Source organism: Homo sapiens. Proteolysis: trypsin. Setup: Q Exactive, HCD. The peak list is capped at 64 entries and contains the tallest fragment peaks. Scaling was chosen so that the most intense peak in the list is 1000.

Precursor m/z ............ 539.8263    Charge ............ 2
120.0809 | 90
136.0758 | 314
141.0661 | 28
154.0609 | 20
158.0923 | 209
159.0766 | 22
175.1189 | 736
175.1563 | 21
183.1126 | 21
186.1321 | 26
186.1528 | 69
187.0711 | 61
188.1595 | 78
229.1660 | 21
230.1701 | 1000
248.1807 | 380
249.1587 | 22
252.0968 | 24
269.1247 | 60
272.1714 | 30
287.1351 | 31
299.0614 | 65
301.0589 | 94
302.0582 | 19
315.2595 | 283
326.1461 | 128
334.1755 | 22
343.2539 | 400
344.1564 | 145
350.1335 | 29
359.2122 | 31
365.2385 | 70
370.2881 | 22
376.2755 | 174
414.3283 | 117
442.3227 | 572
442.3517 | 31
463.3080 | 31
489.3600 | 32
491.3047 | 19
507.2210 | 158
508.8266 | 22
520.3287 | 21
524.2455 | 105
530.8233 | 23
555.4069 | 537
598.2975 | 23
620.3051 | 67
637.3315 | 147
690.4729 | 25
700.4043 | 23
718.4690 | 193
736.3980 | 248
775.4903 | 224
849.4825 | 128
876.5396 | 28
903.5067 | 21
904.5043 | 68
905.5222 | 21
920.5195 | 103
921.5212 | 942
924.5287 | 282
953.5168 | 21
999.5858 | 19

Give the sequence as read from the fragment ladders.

Precursor record: m/z 539.8263 | charge 2+ | neutral mass 1077.638 Da.

Beginning at water plus a proton (19.018), read the y ions from the C-terminus:
y1 175.1189: +156.1011 = R
y? 524.2455: +349.1266 = a gap that could be W + Y
y? 637.3315: +113.0860 = L/I
y? 736.3980: +99.0665 = V
Subtracting the last y ion from MH+: 342.25 = L/I with the terminal +229.16

Here is the b series, read from the N-terminus and starting from a proton (1.007):
b1 343.2539: +342.2466 = L/I with the terminal +229.16
b2 442.3227: +99.0688 = V
b3 555.4069: +113.0842 = L/I
b4 718.4690: +163.0621 = Y
b5 775.4903: +57.0213 = G
Beyond the last b ion, up to the whole peptide (MH+, less water): 285.14 = a gap that could be E + R, or V + W

b 775.4903 plus y 175.1189 differs from the neutral mass plus two protons by 129.04 = E

The peptide (tmt)-LVLYGER is the match, with a theoretical mass of 1077.639 Da. Caveat: nothing in these steps tells L from I.

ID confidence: 99%
Fragment assignments: 175.1189 (y1), 524.2455 (y4), 637.3315 (y5), 736.3980 (y6), 343.2539 (b1), 442.3227 (b2), 555.4069 (b3), 718.4690 (b4), 775.4903 (b5), 158.0923 (y1-NH3), 287.1351 (y2-NH3), 344.1564 (y3-NH3), 507.2210 (y4-NH3), 620.3051 (y5-NH3), 315.2595 (a1), 414.3283 (a2), 690.4729 (a4), 530.8233 (precursor-H2O^2+), 159.0766 (int GE-CO), 187.0711 (int GE), 334.1755 (int LYG), 350.1335 (int YGE), 136.0758 (imm Y), 230.1701 (whole tag)